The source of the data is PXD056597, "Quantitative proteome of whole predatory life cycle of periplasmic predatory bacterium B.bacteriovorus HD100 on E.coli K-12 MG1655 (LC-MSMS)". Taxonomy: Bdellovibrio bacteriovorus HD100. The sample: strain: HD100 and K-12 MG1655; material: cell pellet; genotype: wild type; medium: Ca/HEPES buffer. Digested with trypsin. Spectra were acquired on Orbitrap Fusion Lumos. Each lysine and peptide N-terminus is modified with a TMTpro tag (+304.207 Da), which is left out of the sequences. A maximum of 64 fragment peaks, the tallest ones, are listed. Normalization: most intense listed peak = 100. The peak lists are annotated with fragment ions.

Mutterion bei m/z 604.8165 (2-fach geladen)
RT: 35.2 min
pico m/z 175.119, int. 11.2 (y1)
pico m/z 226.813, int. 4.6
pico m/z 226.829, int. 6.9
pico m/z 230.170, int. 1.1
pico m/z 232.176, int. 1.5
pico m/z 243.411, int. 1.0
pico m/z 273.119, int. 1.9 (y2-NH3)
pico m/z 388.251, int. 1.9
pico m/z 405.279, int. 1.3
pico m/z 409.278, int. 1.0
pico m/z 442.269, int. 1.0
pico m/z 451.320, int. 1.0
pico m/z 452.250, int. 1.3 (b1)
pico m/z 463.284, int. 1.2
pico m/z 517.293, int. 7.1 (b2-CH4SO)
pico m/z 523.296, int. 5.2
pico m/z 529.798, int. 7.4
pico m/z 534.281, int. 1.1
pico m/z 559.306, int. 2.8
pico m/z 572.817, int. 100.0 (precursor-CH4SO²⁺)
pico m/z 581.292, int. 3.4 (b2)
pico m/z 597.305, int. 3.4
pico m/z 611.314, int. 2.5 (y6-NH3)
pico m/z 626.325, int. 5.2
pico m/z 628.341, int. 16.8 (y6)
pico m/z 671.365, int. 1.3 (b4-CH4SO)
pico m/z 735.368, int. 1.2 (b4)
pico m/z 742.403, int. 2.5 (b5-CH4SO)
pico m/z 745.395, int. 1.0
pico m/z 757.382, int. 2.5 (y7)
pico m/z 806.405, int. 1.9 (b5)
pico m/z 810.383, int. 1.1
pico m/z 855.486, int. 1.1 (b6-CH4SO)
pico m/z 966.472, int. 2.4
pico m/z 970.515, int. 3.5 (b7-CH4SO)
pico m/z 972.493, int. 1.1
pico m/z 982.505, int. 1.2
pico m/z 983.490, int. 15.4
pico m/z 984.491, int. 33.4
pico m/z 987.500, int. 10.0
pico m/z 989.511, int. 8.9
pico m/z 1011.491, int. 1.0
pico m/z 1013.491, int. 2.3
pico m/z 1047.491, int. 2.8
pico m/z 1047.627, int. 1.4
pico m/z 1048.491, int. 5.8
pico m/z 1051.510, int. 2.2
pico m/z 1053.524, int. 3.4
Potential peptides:
#1 M[Oxidation]EPGALDR (prob. 90%)
Modified residues: oxidation on M1
Formula: C44[13C]7H86N12[15N]2O17S
Calculated mass: 1207.6192 Da
Share of listed intensity explained: 53%
Backbone bonds with an ion: 5 of 7
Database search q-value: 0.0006
Protein: DUF4340 domain-containing protein (Bd1026, Q6MP40)
Protein positions: 284-291